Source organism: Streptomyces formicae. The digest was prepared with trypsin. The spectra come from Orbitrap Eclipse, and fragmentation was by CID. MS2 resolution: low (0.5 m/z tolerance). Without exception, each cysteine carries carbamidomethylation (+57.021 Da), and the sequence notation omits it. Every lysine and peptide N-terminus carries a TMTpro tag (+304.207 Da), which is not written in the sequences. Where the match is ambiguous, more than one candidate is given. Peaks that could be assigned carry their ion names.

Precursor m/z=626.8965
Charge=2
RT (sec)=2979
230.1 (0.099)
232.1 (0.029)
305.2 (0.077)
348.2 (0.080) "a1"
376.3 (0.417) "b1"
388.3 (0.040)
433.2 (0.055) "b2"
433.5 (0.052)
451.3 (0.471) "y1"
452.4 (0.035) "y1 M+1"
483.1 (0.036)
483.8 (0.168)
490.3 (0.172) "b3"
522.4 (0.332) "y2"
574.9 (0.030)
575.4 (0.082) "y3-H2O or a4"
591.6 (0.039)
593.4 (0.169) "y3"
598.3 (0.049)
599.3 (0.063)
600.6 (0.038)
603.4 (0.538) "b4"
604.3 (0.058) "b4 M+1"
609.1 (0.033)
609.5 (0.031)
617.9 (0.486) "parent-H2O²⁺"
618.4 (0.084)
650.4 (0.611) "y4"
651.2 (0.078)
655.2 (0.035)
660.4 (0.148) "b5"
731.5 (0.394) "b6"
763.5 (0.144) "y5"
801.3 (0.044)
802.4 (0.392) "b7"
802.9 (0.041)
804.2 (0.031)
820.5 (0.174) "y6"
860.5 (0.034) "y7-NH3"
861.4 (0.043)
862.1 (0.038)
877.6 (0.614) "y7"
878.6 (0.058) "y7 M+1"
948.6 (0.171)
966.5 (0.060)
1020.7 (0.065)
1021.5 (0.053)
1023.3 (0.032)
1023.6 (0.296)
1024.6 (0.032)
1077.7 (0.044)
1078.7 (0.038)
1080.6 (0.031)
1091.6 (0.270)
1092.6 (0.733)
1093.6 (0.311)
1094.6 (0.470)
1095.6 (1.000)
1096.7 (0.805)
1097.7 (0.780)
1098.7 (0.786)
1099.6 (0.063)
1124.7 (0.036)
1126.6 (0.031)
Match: AGGIGAAK, probability 0.99
Modified residues: only the fixed ones
Precursor error: -0.9 ppm
Explained intensity: 43%
Bond coverage: 7 of 7
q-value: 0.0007
Protein: Uncharacterized protein (KY5_2359c, A0A291Q7B8)
Stretches of unproven order: none